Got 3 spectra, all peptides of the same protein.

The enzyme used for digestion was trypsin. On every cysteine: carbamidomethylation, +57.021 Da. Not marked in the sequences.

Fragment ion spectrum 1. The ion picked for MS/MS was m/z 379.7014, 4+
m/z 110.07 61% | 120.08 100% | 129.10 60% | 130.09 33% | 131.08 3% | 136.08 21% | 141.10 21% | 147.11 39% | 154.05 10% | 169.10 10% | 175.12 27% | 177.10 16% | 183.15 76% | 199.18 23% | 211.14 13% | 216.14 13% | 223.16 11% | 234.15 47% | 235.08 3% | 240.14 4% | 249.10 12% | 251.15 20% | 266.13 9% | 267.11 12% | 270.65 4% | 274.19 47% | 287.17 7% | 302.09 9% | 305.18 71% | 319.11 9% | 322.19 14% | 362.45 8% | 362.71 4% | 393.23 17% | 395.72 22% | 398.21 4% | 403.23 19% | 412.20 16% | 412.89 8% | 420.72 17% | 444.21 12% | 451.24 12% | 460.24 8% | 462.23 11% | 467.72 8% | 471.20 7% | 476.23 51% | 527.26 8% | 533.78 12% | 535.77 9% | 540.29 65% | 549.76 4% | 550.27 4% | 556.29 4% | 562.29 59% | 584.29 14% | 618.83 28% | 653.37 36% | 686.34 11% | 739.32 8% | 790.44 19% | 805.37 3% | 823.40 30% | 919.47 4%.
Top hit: KEADELHQFLASK (high, 99%)
Annotated peaks:
y1 +K	147.11
y2 +S	234.15
y3 +A	305.18
b4	444.21
b6 +EL	686.34
b7 +H	823.40
b7++	412.20
b8++ +Q	476.23
b9++ +F	549.76
y1-H2O	129.10
y1-NH3	130.09
y2-H2O	216.14
y3-H2O	287.17
b2-H2O	240.14
b8-NH3++	467.72
imm H	110.07
imm F	120.08
b9++ iso1	550.27
Looks chimeric with: APILGFEHIHEVR/4 at m/z 380.21, with b2 169.10, y1 175.12, y2 274.19, y3 403.23, y4 540.29, y5 653.37, y7 919.47

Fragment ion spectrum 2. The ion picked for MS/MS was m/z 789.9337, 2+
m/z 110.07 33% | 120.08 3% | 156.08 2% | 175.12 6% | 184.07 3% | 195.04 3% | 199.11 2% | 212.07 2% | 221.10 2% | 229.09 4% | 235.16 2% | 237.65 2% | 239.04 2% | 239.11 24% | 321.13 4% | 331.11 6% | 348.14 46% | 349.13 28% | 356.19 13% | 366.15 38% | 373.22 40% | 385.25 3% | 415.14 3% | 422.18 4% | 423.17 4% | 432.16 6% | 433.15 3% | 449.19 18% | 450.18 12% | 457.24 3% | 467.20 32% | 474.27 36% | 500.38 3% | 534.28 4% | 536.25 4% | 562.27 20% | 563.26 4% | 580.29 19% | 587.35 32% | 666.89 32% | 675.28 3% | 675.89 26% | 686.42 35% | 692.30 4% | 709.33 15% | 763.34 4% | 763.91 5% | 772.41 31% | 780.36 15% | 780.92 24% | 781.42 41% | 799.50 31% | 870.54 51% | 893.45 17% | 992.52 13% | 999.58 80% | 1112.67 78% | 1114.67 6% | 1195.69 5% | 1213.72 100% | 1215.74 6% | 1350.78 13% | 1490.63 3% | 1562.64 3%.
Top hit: NNHTIEALVITPTR (high, 99%)
Annotated peaks:
y1 +R	175.12
y3 +PT	373.22
y4 +T	474.27
y5 +I	587.35
y6 +V	686.42
y7 +L	799.50
y8 +A	870.54
y9 +E	999.58
y10 +I	1112.67
y11 +T	1213.72
y12 +H	1350.78
y12++	675.89
b2 +NN	229.09
b3 +H	366.15
b4 +T	467.20
b5 +I	580.29
b6 +E	709.33
b7 +A	780.36
b8 +L	893.45
b9 +V	992.52
y3-NH3	356.19
y4-NH3	457.24
y12-H2O++	666.89
b2-NH3	212.07
b3-H2O	348.14
b3-NH3	349.13
b4-H2O	449.19
b4-NH3	450.18
b5-H2O	562.27
b5-NH3	563.26
b6-NH3	692.30
b7-NH3	763.34
precursor-H2O++	780.92
precursor-NH3++	781.42
int(TP)	199.11
int(HT-H2O)	221.10
int(HT)	239.11
imm H	110.07

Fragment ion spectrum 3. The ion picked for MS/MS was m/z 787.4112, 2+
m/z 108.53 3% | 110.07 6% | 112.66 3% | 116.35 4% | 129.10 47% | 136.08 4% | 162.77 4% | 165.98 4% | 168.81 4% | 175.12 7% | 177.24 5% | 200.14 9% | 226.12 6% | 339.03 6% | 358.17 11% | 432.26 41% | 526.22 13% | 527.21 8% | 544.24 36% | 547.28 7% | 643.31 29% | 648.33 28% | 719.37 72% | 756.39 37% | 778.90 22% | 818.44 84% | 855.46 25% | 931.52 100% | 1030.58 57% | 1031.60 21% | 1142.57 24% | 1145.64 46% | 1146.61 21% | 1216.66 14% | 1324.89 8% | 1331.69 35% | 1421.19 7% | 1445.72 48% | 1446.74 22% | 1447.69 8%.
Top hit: KNDADVLVATDVASR (high, 99%)
Annotated peaks:
y1 +R	175.12
y4 +VAS	432.26
y5 +D	547.28
y6 +T	648.33
y7 +A	719.37
y8 +V	818.44
y9 +L	931.52
y10 +V	1030.58
y11 +D	1145.64
y12 +A	1216.66
y13 +D	1331.69
y14 +N	1445.72
b3 +KND	358.17
b5 +AD	544.24
b6 +V	643.31
b7 +L	756.39
b8 +V	855.46
b11 +ATD	1142.57
b2-NH3	226.12
b5-H2O	526.22
b5-NH3	527.21
precursor-NH3++	778.90

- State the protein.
  DEAD-box ATP-dependent RNA helicase RhpA (rhpA, O25029, Helicobacter pylori).

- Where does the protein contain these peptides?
  NNHTIEALVITPTR (84-97), KEADELHQFLASK (268-280), KNDADVLVATDVASR (305-319).

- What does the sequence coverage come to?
  42 of 492 residues, which is 9%.